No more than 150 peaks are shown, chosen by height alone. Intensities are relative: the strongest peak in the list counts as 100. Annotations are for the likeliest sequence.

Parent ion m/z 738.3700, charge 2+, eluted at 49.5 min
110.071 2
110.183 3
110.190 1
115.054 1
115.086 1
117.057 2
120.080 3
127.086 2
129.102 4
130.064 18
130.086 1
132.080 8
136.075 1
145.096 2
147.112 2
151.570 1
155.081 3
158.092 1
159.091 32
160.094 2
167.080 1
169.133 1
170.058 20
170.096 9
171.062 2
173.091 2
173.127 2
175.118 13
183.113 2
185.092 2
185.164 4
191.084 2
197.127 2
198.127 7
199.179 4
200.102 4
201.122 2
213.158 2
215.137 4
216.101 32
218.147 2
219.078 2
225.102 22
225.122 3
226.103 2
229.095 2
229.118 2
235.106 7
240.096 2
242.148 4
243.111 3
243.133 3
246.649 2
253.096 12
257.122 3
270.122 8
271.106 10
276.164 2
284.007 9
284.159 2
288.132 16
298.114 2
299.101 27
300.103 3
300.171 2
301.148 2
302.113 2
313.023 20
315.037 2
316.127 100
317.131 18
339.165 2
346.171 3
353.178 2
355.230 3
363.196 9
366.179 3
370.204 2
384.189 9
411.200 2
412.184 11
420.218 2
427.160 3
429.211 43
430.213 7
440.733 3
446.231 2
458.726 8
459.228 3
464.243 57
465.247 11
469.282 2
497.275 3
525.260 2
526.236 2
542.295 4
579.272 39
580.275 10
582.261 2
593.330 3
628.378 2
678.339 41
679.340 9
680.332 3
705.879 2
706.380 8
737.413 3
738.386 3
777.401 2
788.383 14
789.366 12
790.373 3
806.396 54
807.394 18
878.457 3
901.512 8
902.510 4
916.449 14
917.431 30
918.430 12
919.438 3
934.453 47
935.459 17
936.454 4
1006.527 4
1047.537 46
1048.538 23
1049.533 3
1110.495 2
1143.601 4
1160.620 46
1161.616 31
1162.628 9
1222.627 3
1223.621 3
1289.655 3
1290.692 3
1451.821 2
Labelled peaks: {"158.092": "y(1)-NH3", "159.091": "Imm-W", "160.094": "Imm-W 13C", "175.118": "y(1)", "215.137": "internal EL-CO", "225.122": "internal EL-H2O", "242.148": "internal LQ", "243.133": "internal EL", "257.122": "internal QQ", "276.164": "y(2)", "288.132": "a(2)", "298.114": "b(2)-H2O", "316.127": "b(2)", "317.131": "b(2) 13C", "346.171": "y(3)-NH3", "355.230": "internal LLQ", "363.196": "y(3)", "370.204": "internal LQQ", "411.200": "b(3)-H2O", "429.211": "b(3)", "430.213": "b(3) 13C", "446.231": "y(4)-H2O", "458.726": "y(8)-H2O++", "459.228": "y(8)-H2O++ 13C", "464.243": "y(4)", "465.247": "y(4) 13C", "542.295": "b(4)", "579.272": "y(5)", "580.275": "y(5) 13C", "678.339": "y(6)", "679.340": "y(6) 13C", "788.383": "y(7)-H2O", "789.366": "y(7)-NH3", "790.373": "y(7)-NH3 13C", "806.396": "y(7)", "807.394": "y(7) 13C", "916.449": "y(8)-H2O", "917.431": "y(8)-NH3", "918.430": "y(8)-NH3 13C", "919.438": "y(8)-NH3 13C2", "934.453": "y(8)", "935.459": "y(8) 13C", "936.454": "y(8) 13C2", "1047.537": "y(9)", "1048.538": "y(9) 13C", "1049.533": "y(9) 13C2", "1143.601": "y(10)-NH3", "1160.620": "y(10)", "1161.616": "y(10) 13C", "1162.628": "y(10) 13C2", "1289.655": "y(11)"}
Best match: WELLQQVDTSTR
Estimated probability: 0.90
Modified residues: none
Mass error: -10.9 ppm
Cleavages seen: 11 of 11
Measured neutral mass: 1474.725 Da
Residues the ladder does not order: none

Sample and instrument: Origin (species): Homo sapiens. Proteins were cut into peptides with trypsin. MS2 fragmentation method: HCD.